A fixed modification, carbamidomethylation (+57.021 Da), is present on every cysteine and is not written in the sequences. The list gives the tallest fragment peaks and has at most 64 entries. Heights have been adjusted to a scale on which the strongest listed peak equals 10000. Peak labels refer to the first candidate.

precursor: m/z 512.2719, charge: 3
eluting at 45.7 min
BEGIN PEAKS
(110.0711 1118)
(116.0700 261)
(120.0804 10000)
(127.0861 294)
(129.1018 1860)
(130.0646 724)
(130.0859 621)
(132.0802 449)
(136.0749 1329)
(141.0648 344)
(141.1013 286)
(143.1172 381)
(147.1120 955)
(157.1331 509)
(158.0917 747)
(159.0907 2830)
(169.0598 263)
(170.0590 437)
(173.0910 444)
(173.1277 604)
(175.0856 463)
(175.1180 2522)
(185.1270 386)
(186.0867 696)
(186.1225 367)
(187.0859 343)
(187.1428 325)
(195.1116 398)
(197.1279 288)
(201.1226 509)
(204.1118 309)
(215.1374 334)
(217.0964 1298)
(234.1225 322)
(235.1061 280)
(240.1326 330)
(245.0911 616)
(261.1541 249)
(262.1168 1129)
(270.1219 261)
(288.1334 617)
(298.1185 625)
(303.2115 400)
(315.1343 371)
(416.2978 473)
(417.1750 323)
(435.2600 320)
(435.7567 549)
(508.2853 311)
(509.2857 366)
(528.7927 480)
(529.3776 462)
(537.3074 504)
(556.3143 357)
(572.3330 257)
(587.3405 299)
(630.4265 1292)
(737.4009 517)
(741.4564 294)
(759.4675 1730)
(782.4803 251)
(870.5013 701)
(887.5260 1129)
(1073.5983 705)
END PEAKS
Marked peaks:
* 120.08 = Imm-F
* 158.09 = y1-NH3
* 159.09 = Imm-W
* 175.12 = y1
* 186.09 = int(NA)
* 187.14 = int(TL-CO)
* 197.13 = int(TL-H2O)
* 215.14 = int(TL)
* 234.12 = a2
* 245.09 = b2-NH3
* 262.12 = b2
* 303.21 = y2
* 416.30 = y3
* 435.26 = y7-H2O++
* 435.76 = y7-NH3++
* 528.79 = y8-NH3++
* 529.38 = y4
* 537.31 = y8++
* 630.43 = y5
* 741.46 = y6-H2O
* 759.47 = y6
* 870.50 = y7-NH3
* 887.53 = y7
* 1073.60 = y8
Candidates, best first: {"FNAEWQETLLKR": 0.99}
Chemical formula: C70H107N19O20
Theoretical neutral mass: 1533.7940 Da
Intensity explained: 59%
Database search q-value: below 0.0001
From protein: Clathrin light chain (PTTT1_LOCUS8506, A0A8J9T713)
Organism: Phaeodactylum tricornutum
Neutral mass: 1533.794 Da

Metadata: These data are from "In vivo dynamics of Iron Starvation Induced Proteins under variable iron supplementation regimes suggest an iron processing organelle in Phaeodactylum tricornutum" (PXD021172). organism=Phaeodactylum tricornutum. Experimental condition: material: cells. Protease for the digest: trypsin. Instrument of acquisition: Q Exactive Plus.